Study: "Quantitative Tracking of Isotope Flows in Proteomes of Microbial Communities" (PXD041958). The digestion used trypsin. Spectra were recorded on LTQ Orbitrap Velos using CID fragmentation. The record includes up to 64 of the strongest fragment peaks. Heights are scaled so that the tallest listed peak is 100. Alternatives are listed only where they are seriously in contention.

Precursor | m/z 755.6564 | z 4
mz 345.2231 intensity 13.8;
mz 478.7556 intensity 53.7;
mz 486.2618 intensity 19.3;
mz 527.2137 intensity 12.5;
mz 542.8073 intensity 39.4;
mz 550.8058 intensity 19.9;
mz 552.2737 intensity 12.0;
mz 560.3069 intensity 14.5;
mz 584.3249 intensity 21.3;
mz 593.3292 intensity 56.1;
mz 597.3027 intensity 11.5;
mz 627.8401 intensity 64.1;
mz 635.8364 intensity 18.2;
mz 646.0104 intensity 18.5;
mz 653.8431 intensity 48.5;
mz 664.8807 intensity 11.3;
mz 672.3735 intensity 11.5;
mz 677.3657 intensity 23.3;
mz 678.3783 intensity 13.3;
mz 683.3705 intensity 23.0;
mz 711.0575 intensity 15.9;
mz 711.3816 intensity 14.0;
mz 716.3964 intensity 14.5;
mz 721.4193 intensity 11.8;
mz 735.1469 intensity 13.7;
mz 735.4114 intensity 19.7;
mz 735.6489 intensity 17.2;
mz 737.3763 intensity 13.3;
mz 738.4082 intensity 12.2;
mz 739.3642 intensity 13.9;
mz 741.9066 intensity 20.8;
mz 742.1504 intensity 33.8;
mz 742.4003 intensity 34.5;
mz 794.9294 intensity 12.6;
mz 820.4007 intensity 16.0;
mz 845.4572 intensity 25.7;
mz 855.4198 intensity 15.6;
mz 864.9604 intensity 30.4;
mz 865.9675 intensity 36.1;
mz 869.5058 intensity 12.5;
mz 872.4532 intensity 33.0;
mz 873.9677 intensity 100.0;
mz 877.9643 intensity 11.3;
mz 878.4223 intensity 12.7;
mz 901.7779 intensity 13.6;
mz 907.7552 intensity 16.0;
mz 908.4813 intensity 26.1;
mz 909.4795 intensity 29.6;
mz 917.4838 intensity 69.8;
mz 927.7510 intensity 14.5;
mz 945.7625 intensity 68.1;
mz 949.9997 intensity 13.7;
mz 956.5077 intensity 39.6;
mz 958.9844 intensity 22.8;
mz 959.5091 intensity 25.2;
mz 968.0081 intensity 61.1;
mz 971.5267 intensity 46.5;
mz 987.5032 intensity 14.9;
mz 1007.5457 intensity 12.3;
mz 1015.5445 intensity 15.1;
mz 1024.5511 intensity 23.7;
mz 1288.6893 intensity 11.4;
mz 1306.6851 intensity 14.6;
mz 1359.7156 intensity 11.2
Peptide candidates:
  KAMLEDIAVLTSGTM(ox)IAEDLGLKLENVK isolated at M+1 (fairly confident)
Elemental formula: C131H228N32O44S2
Calculated monoisotopic mass: 3017.6029 Da
Order not shown by the fragments: K1-A8, A17-K28
Interpreted peaks:
mz 345.2231 intensity 13.8 [unassigned];
mz 478.7556 intensity 53.7 [unassigned];
mz 486.2618 intensity 19.3 [b9^2];
mz 527.2137 intensity 12.5 [unassigned];
mz 542.8073 intensity 39.4 [b10^2];
mz 550.8058 intensity 19.9 [unassigned];
mz 552.2737 intensity 12.0 [unassigned];
mz 560.3069 intensity 14.5 [unassigned];
mz 584.3249 intensity 21.3 [b11-H2O^2];
mz 593.3292 intensity 56.1 [b11^2];
mz 597.3027 intensity 11.5 [unassigned];
mz 627.8401 intensity 64.1 [b12-H2O^2];
mz 635.8364 intensity 18.2 [unassigned];
mz 646.0104 intensity 18.5 [unassigned];
mz 653.8431 intensity 48.5 [unassigned];
mz 664.8807 intensity 11.3 [y12^2];
mz 672.3735 intensity 11.5 [unassigned];
mz 677.3657 intensity 23.3 [unassigned];
mz 678.3783 intensity 13.3 [unassigned];
mz 683.3705 intensity 23.0 [y19^3];
mz 711.0575 intensity 15.9 [unassigned];
mz 711.3816 intensity 14.0 [unassigned];
mz 716.3964 intensity 14.5 [y20^3];
mz 721.4193 intensity 11.8 [y13^2];
mz 735.1469 intensity 13.7 [unassigned];
mz 735.4114 intensity 19.7 [unassigned];
mz 735.6489 intensity 17.2 [unassigned];
mz 737.3763 intensity 13.3 [unassigned];
mz 738.4082 intensity 12.2 [unassigned];
mz 739.3642 intensity 13.9 [unassigned];
mz 741.9066 intensity 20.8 [unassigned];
mz 742.1504 intensity 33.8 [unassigned];
mz 742.4003 intensity 34.5 [unassigned];
mz 794.9294 intensity 12.6 [y14^2];
mz 820.4007 intensity 16.0 [unassigned];
mz 845.4572 intensity 25.7 [y15^2];
mz 855.4198 intensity 15.6 [b8-NH3];
mz 864.9604 intensity 30.4 [y16-H2O^2];
mz 865.9675 intensity 36.1 [unassigned];
mz 869.5058 intensity 12.5 [unassigned];
mz 872.4532 intensity 33.0 [b8];
mz 873.9677 intensity 100.0 [y16^2];
mz 877.9643 intensity 11.3 [unassigned];
mz 878.4223 intensity 12.7 [unassigned];
mz 901.7779 intensity 13.6 [unassigned];
mz 907.7552 intensity 16.0 [unassigned];
mz 908.4813 intensity 26.1 [y17-H2O^2];
mz 909.4795 intensity 29.6 [unassigned];
mz 917.4838 intensity 69.8 [y17^2];
mz 927.7510 intensity 14.5 [unassigned];
mz 945.7625 intensity 68.1 [unassigned];
mz 949.9997 intensity 13.7 [unassigned];
mz 956.5077 intensity 39.6 [unassigned];
mz 958.9844 intensity 22.8 [unassigned];
mz 959.5091 intensity 25.2 [unassigned];
mz 968.0081 intensity 61.1 [y18^2];
mz 971.5267 intensity 46.5 [b9];
mz 987.5032 intensity 14.9 [unassigned];
mz 1007.5457 intensity 12.3 [unassigned];
mz 1015.5445 intensity 15.1 [y19-H2O^2];
mz 1024.5511 intensity 23.7 [y19^2];
mz 1288.6893 intensity 11.4 [unassigned];
mz 1306.6851 intensity 14.6 [unassigned];
mz 1359.7156 intensity 11.2 [unassigned]